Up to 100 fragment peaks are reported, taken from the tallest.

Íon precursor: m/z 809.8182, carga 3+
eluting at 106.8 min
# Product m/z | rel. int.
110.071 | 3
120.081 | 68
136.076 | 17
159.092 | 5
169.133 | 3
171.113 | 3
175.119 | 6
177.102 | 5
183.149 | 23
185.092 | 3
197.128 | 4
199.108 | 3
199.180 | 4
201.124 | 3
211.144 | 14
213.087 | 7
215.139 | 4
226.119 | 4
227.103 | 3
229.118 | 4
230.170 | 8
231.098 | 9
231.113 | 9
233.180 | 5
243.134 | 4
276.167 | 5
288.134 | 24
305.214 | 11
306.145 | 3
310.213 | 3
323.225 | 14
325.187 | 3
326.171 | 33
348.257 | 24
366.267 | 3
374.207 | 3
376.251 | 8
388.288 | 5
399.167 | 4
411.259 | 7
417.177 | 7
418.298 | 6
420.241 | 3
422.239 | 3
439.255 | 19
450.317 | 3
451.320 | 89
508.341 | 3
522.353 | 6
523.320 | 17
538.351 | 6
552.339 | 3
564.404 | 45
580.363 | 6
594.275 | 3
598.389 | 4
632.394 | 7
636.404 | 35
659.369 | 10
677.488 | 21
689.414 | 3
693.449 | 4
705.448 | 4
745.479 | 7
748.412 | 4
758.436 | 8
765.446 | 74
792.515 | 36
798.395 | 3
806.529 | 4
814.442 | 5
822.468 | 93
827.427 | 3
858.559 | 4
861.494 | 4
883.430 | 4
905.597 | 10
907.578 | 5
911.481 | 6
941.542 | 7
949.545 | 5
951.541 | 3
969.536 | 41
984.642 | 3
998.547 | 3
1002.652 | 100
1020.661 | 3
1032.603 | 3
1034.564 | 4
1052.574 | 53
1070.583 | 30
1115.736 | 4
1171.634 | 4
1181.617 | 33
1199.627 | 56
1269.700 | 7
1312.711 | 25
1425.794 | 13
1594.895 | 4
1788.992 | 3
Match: [TMTpro]-AFLEGFTELLPIDLIK[TMTpro]
Probability: 99%
Theoretical neutral mass: 2426.4322 Da | Mass error: +0.2 ppm | Bond coverage: 15 of 15 | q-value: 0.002 | Neutral mass: 2426.433 Da | Termini: one end was not made by the enzyme | Residues whose order the peaks leave open: none
Fragment matches:
120.081	imm F
183.149	internal-LP-CO
201.124	internal-ID-CO
211.144	internal-LP
213.087	internal-TE-H2O
215.139	internal-LE-CO
229.118	internal-ID
231.098	internal-TE
243.134	internal-LE
288.134	internal-GFT-H2O
305.214	tag ion
306.145	internal-GFT
326.171	internal-PID
348.257	a1
376.251	b1
439.255	internal-LPID
451.320	y1
523.320	b2
552.339	internal-PIDLI
564.404	y2
636.404	b3
677.488	y3
765.446	b4
792.515	y4
822.468	b5
905.597	y5
941.542	a6
969.536	b6
984.642	y6-H2O
1002.652	y6
1052.574	b7-H2O
1070.583	b7
1115.736	y7
1171.634	a8
1181.617	b8-H2O
1199.627	b8
1312.711	b9
1425.794	b10

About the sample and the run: This one is from Rattus norvegicus. Experimental condition: material: hippocampus; time: young adult (8 weeks old at start); tmt mix: ethanol gavage and water gavage rats; fraction: 17. Digestion enzyme: trypsin. Acquisition instrument: Q Exactive HF.